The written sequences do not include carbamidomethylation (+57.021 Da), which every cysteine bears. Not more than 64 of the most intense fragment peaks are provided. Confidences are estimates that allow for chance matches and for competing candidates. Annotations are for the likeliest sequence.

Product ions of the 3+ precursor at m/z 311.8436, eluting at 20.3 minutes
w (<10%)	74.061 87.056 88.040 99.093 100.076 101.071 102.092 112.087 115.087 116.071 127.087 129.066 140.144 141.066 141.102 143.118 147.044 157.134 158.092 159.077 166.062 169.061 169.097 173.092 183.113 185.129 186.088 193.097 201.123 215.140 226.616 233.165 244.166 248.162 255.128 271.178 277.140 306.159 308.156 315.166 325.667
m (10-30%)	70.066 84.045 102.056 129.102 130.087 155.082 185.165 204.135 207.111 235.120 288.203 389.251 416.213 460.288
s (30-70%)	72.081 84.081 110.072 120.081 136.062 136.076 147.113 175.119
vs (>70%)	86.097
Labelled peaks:
mz,ion
147.113,y1
74.061,y1++
204.135,y2
416.213,y4
277.140,y5++
325.667,y6++
129.102,y1-H2O
130.087,y1-NH3
185.165,a2
306.159,internal-APH
70.066,P immonium
72.081,V immonium
84.081,K-NH3 immonium
86.097,L/I immonium
88.040,D immonium
110.072,H immonium
Best match: VIAPHPDGK
How sure: 0.75
Not ruled out: TGIWSTIR, 0.05
Observed mass: 932.509 Da

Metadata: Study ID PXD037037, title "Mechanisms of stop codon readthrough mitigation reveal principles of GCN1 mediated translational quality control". Species listed for the study: Caenorhabditis elegans and Homo sapiens. The protease used was trypsin. Peptides were fragmented with HCD and the spectra were recorded on Q Exactive HF.